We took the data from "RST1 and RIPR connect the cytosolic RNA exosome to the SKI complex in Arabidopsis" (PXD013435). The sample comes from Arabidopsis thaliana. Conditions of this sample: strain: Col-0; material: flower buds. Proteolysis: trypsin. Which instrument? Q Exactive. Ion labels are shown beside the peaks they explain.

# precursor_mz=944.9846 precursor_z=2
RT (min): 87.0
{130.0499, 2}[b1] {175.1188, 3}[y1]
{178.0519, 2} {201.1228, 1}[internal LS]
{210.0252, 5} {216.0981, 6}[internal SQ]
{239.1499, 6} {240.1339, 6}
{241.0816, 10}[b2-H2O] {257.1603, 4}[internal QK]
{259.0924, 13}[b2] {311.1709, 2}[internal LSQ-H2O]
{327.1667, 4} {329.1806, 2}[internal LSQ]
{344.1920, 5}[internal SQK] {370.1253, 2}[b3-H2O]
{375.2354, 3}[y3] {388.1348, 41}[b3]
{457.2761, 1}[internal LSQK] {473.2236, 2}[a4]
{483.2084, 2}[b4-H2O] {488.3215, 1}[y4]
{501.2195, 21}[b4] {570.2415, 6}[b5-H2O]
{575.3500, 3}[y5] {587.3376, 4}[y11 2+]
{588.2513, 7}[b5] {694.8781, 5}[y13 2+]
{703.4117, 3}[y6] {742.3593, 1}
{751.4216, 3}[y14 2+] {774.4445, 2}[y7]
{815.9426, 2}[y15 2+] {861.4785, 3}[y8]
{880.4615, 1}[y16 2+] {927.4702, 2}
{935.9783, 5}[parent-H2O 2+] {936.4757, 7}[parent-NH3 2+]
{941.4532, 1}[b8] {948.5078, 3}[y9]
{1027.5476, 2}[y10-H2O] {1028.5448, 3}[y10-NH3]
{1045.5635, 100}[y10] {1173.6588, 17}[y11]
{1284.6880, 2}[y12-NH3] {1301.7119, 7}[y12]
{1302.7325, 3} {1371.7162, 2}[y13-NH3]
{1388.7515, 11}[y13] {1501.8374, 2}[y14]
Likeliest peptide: (+42.01)-SEELSQKPSSAQSLSLR
Estimated confidence: 99%
Modifications: acetylation on the N-terminus; Monoisotopic mass: 1887.9538 Da; Order taken from the database: S15-L16